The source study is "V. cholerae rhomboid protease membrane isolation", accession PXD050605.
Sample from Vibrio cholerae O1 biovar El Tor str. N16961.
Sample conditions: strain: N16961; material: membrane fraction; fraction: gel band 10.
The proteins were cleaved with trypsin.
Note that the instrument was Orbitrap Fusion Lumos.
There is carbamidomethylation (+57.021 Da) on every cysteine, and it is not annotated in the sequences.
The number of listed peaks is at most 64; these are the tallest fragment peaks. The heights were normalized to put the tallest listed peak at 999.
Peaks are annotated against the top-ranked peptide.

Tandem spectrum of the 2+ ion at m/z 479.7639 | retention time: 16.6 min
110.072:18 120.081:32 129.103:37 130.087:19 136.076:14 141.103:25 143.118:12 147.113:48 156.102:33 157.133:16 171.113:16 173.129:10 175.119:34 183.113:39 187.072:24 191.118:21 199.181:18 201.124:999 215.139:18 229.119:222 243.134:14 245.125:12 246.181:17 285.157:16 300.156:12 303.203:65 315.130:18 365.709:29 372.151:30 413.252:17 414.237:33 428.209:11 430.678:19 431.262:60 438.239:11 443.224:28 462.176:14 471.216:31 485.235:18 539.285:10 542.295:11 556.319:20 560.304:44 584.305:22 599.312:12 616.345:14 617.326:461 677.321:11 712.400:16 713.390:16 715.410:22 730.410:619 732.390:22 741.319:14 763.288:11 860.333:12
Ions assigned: 201.124: a(2) | 730.410: y(7) | 617.326: y(6) | 229.119: b(2) | 303.203: y(3) | 431.262: y(4) | 147.113: y(1) | 560.304: y(5) | 129.103: y(1)-H2O | 414.237: y(4)-NH3 | 372.151: internal GEQG | 365.709: y(7)++ | 187.072: internal GE | 130.087: y(1)-NH3 | 315.130: internal GEQ | 413.252: y(4)-H2O | 246.181: y(2) | 171.113: internal LG | 285.157: internal QGV | 712.400: y(7)-H2O | 713.390: y(7)-NH3 | 599.312: y(6)-H2O | 300.156: internal LGE | 143.118: internal LG-CO | 542.295: y(5)-H2O
Best match: DILGEQGVK
Confidence in the match: 0.99
PTMs: none
Formula: C41H71N11O15
Precursor error: +0.1 ppm
Share of listed intensity explained: 83%
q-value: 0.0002
Neutral mass: 957.513 Da
Residues whose order the peaks leave open: D1-I2